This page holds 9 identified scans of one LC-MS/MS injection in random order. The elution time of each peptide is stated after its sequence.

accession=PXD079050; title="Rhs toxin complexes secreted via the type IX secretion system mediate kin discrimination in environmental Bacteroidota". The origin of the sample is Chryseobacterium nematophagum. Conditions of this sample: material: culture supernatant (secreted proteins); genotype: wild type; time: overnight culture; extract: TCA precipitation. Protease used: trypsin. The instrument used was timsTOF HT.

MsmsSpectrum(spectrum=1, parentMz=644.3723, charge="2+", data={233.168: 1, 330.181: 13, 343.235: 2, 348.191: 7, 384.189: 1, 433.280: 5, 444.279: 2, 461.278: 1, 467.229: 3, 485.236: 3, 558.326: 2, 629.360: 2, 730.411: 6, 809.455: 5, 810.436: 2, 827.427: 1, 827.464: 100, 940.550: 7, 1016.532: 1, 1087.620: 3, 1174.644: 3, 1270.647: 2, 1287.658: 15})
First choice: ISFIPTANTPVK (almost certain, 99%)
Identified fragments:
ion	m/z
y3	343.235
y4	444.279
y6	629.360
y8	827.464
y9	940.550
y10	1087.620
y11	1174.644
b3	348.191
b4	461.278
b5	558.326
b7	730.411
y8-H2O	809.455
y8-NH3	810.436
b3-H2O	330.181
b8-NH3	827.427
a4	433.280
internal PTAN	384.189
internal PTANT	485.236
tR = 41.7 min

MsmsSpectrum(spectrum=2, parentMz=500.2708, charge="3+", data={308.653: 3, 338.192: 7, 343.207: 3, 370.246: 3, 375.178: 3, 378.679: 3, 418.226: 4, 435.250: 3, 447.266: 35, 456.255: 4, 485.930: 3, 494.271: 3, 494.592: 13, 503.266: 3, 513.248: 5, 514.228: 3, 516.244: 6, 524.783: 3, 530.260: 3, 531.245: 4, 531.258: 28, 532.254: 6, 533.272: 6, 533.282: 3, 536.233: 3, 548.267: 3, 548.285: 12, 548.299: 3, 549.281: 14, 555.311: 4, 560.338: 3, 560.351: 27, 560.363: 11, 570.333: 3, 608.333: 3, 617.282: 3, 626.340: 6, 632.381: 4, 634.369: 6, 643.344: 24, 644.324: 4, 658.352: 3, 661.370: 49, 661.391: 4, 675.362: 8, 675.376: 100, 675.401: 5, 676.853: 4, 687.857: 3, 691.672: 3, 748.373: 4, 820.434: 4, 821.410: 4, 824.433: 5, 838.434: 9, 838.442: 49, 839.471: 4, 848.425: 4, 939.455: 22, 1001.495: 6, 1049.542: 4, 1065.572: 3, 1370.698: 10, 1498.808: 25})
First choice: KSAFNIYDLSGKR (almost certain, 99%)
Identified fragments:
ion	m/z
y4	447.266
y5	560.351
y6	675.376
y6++	338.192
y7	838.442
y9	1065.572
y9++	533.282
y12	1370.698
b5	548.285
b6	661.370
b7	824.433
b8	939.455
y3-NH3	343.207
y6-NH3	658.352
y7-H2O	820.434
y7-NH3	821.410
y9-NH3++	524.783
y12-H2O++	676.853
b5-NH3	531.258
b6-H2O	643.344
parent-H2O+++	494.271
parent-NH3+++	494.592
parent	1498.808
tR = 32.8 min

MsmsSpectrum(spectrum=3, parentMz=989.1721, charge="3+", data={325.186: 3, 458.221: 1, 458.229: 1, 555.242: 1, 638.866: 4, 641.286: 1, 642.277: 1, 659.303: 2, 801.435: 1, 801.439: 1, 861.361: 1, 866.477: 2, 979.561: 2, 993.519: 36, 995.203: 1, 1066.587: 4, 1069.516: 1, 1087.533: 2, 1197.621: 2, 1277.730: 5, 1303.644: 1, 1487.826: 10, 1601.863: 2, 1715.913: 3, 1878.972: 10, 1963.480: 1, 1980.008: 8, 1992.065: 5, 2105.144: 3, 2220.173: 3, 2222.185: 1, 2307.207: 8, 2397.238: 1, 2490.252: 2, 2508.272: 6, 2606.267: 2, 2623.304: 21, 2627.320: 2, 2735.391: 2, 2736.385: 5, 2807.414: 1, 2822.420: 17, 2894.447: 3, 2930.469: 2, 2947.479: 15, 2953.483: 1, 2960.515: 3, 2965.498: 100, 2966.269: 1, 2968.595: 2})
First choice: AASIDNSSDLIYNNPNPISLNFTAASKK (almost certain, 99%)
Identified fragments:
ion	m/z
y8	866.477
y9	979.561
y10	1066.587
y12++	638.866
y14	1487.826
y15	1601.863
y15++	801.435
y16	1715.913
y17	1878.972
y18	1992.065
y19	2105.144
y20	2220.173
y21	2307.207
y22++	1197.621
y23	2508.272
y24	2623.304
y25	2736.385
y27	2894.447
b5	458.221
b7	659.303
b9	861.361
b11	1087.533
y23-H2O	2490.252
y24-NH3	2606.267
y24-NH3++	1303.644
b4-H2O	325.186
b6-NH3	555.242
b7-H2O	641.286
b7-NH3	642.277
b11-H2O	1069.516
parent	2965.498
tR = 48.0 min

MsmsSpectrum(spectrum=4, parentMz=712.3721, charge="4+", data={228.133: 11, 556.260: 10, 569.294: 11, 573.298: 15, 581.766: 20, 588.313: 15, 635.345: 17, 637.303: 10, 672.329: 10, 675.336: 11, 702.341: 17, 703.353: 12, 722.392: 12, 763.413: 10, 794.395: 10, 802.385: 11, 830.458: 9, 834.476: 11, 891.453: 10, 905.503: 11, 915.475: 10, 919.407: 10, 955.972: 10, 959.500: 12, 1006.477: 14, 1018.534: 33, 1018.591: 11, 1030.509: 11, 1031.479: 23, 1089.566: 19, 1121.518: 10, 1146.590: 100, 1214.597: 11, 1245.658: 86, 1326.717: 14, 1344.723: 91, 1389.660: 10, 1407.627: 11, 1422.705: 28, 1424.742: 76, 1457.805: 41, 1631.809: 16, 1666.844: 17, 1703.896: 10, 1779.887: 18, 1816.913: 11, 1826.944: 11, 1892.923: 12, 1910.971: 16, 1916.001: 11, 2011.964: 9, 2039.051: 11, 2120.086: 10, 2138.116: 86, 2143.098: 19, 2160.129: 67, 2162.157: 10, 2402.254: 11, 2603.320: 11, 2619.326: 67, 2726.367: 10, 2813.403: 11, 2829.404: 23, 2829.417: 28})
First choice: NITDDKPFVNNMIVVGASTNKNDALR (almost certain, 99%)
Identified fragments:
ion	m/z
y5	588.313
y7	830.458
y9	1018.534
y10	1089.566
y11	1146.590
y12	1245.658
y13	1344.723
y14	1457.805
y17	1816.913
y18	1916.001
y20	2160.129
y21+++	763.413
y24	2619.326
b2	228.133
b9	1030.509
b12	1389.660
b25+++	891.453
y13-H2O	1326.717
y20-NH3	2143.098
tR = 43.0 min

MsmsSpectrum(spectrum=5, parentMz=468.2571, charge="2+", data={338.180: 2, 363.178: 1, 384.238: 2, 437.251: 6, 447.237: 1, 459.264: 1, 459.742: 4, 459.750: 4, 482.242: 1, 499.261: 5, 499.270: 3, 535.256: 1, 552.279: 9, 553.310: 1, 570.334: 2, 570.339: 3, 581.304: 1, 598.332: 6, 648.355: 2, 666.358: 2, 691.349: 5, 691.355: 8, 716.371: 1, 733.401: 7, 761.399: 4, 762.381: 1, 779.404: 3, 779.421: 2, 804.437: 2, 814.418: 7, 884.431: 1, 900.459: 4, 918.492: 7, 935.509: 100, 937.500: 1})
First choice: NIRDVYR (almost certain, 99%)
Identified fragments:
ion	m/z
y2	338.180
y3	437.251
y4	552.279
b3	384.238
b4	499.261
b5	598.332
b6	761.399
y4-NH3	535.256
y5-NH3	691.355
y6-NH3	804.437
b4-NH3	482.242
b5-NH3	581.304
a5	570.334
a6	733.401
parent-NH3++	459.742
parent	935.509
tR = 20.2 min

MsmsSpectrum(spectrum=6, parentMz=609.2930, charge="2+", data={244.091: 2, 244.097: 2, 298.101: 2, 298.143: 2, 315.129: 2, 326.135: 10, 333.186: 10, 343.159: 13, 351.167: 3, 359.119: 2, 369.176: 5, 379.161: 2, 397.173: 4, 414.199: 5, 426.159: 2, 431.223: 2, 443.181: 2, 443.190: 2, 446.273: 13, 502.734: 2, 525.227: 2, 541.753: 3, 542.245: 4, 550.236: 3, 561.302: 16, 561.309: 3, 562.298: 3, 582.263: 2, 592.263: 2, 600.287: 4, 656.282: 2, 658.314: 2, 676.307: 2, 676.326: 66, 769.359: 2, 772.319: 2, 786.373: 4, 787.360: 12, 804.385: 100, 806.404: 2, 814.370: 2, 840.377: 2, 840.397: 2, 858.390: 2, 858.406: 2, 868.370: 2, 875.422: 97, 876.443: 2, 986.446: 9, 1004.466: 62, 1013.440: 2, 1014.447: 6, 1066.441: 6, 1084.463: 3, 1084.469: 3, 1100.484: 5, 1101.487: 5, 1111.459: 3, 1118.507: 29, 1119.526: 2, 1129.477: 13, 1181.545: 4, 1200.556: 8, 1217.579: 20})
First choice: VNEAQDDLSAR (almost certain, 99%)
Identified fragments:
ion	m/z
y3	333.186
y4	446.273
y5	561.302
y6	676.326
y7	804.385
y8	875.422
y9	1004.466
y9++	502.734
y10	1118.507
b3	343.159
b4	414.199
y6-H2O	658.314
y7-H2O	786.373
y7-NH3	787.360
y8-NH3	858.390
y9-H2O	986.446
y10-NH3	1101.487
b3-NH3	326.135
b4-NH3	397.173
b5-NH3	525.227
b8-NH3	868.370
parent-H2O++	600.287
parent	1217.579
internal NE	244.091
internal NEA	315.129
internal QDD	359.119
internal NEAQ	443.190
tR = 21.3 min

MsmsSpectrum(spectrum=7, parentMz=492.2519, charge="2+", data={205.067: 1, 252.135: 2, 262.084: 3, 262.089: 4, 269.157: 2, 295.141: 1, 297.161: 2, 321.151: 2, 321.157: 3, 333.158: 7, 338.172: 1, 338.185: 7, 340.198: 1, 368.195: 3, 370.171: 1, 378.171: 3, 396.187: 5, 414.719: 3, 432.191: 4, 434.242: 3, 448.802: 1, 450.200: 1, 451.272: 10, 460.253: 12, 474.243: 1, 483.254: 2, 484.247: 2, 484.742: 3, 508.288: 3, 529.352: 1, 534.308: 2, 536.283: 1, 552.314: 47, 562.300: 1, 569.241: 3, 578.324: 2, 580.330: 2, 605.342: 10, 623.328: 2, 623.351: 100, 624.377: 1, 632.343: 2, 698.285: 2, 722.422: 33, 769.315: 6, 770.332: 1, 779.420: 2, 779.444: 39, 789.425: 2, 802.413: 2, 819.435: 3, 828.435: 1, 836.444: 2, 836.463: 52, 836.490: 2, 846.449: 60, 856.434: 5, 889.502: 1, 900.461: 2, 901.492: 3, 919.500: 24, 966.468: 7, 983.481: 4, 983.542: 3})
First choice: M(ox)GGVATIYR (almost certain, 99%)
Identified fragments:
ion	m/z
y2	338.185
y3	451.272
y4	552.314
y5	623.351
y6	722.422
y7	779.444
y8	836.463
b2	205.067
b3	262.084
b5	432.191
y2-NH3	321.157
y3-NH3	434.242
y4-H2O	534.308
y5-H2O	605.342
y8-NH3	819.435
b5-CH4SO	368.195
parent-CH4SO++	460.253
parent-H2O++	483.254
tR = 26.5 min

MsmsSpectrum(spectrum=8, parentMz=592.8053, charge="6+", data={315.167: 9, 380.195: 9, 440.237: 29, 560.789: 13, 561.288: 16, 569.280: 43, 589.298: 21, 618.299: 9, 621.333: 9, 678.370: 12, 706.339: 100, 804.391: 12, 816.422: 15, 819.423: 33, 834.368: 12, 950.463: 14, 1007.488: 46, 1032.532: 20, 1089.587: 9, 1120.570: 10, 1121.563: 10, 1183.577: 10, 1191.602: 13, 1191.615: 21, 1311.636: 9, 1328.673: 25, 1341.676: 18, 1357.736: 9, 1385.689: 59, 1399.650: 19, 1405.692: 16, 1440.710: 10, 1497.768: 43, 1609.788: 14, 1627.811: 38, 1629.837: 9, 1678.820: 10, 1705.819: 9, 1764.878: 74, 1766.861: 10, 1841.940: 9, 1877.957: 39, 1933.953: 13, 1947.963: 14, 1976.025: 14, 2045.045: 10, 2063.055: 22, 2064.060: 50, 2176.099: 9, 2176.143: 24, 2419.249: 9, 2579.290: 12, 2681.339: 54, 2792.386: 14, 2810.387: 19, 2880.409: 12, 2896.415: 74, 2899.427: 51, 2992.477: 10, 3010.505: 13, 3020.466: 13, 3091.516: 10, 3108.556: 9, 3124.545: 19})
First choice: VNTINLSETC(cam)DKISVIHEIGHALGMIHEHQR (almost certain, 99%)
Identified fragments:
ion	m/z
y3	440.237
y4	569.280
y5	706.339
y6	819.423
y7	950.463
y8	1007.488
y9	1120.570
y9++	560.789
y10	1191.602
y11	1328.673
y12	1385.689
y14	1627.811
y15	1764.878
y16	1877.957
y18	2064.060
y18++	1032.532
y23	2681.339
y24	2810.387
y24++	1405.692
y26	3010.505
y27	3124.545
b3	315.167
y11-NH3	1311.636
y24-H2O	2792.386
y25-NH3	2880.409
y25-NH3++	1440.710
y26-H2O	2992.477
internal IHE	380.195
y9++ iso1	561.288
tR = 49.4 min

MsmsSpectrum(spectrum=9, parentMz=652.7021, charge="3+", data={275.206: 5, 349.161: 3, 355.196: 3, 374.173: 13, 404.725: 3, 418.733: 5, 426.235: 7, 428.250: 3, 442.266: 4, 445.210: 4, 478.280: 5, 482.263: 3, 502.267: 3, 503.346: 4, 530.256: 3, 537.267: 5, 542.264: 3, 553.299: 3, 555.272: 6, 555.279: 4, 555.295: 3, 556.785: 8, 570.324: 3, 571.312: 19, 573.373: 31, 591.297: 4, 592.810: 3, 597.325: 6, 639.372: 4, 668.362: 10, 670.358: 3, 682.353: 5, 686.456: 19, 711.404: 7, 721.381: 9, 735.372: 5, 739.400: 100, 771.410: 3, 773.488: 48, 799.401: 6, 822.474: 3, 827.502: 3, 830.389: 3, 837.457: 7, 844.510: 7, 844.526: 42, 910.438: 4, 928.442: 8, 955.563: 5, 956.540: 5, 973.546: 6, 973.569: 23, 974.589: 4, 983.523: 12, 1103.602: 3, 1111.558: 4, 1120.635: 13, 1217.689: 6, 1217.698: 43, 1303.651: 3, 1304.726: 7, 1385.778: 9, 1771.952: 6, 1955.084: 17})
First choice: ALEKEPAPFEASIANLKK (almost certain, 99%)
Identified fragments:
ion	m/z
y2	275.206
y5	573.373
y6	686.456
y7	773.488
y8	844.526
y9	973.569
y10	1120.635
y11	1217.689
y13	1385.778
y16	1771.952
b4	442.266
b5	571.312
b6	668.362
b7	739.400
b8++	418.733
b9	983.523
b10++	556.785
y8-NH3	827.502
y9-H2O	955.563
y9-NH3	956.540
y9-H2O++	478.280
y10-NH3	1103.602
b5-H2O	553.299
a7	711.404
internal KEP	355.196
internal PFE	374.173
internal KEPA	426.235
internal APFE	445.210
internal PAPFE	542.264
tR = 35.8 min